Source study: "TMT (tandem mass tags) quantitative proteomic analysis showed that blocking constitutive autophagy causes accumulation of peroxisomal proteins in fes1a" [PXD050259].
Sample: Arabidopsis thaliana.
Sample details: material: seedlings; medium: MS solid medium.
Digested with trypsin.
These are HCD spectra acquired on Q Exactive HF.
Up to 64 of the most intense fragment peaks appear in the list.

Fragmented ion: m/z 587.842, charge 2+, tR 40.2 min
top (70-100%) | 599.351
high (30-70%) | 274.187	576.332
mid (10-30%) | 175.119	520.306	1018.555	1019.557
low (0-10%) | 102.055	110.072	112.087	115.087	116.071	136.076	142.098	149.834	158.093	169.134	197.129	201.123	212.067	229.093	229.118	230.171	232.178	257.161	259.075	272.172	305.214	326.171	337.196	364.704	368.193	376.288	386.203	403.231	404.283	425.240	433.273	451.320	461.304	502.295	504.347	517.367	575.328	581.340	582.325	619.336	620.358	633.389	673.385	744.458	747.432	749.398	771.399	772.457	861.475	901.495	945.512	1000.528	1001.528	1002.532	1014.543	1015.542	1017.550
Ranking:
1. (+304.21)-VGDPVEVR: 0.99
Calculated mass: 1173.6678 Da
Explained intensity: 68%
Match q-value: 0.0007
Observed mass: 1173.669 Da
Order not shown by the fragments: none
Interpreted peaks:
| m/z | ion |
|---|---|
| 599.35 | y5 |
| 576.33 | b3 |
| 274.19 | y2 |
| 175.12 | y1 |
| 404.28 | b1 |
| 326.17 | int. PVE |
| 305.21 | whole tag |
| 158.09 | y1-NH3 |
| 582.33 | y5-NH3 |
| 901.50 | b6 |
| 376.29 | a1 |
| 169.13 | int. PV-CO |
| 502.30 | y4 |
| 257.16 | y2-NH3 |
| 197.13 | int. PV |
| 102.06 | imm(E) |
| 425.24 | int. PVEV |
| 772.46 | b5 |
| 673.39 | b4 |
| 581.34 | y5-H2O |
| 461.30 | b2 |
| 229.12 | int. VE |
| 771.40 | y7 |
| 386.20 | y7++ |
| 112.09 | imm(R-NH3) |
| 201.12 | int. VE-CO |
| 403.23 | y3 |
| 744.46 | a5 |